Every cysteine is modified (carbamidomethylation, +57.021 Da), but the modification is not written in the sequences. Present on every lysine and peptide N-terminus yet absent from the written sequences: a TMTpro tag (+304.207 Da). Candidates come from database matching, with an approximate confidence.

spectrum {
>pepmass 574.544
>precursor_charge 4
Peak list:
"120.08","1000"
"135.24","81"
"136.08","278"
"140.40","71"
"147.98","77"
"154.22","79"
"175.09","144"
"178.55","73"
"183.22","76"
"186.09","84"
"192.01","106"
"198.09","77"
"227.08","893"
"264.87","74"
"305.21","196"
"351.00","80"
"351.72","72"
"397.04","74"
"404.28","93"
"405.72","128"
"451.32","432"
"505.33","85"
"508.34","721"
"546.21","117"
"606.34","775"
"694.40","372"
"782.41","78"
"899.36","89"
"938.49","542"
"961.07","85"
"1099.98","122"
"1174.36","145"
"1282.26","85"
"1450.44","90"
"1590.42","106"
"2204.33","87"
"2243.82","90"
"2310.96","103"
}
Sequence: VSDFGQMASGMSVDAGK (0.90)
Chemical formula: C85[13C]14H161N21[15N]4O32S2; Calculated mass: 2294.1532 Da; Explained intensity: 53%; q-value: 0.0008; Protein match: Microtubule-associated protein 2 (Map2, P15146); Residues: 1057-1073; Neutral mass: 2294.147 Da
Peak identities:
- 451.32: y1+
- 508.34: y2+
- 694.40: y4+
- 404.28: b1+
- 606.34: b3+
- 938.49: b6+
- 186.09: GQ internal
- 120.08: imm. F
- 305.21: tag ion

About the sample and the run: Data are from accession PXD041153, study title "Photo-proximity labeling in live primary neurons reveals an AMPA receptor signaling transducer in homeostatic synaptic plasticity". Sampled organism(s): Rattus norvegicus. The sample was digested using trypsin. The instrument in this experiment was Orbitrap Exploris 480. The software merged each recognised isotope cluster into one peak at charge 1.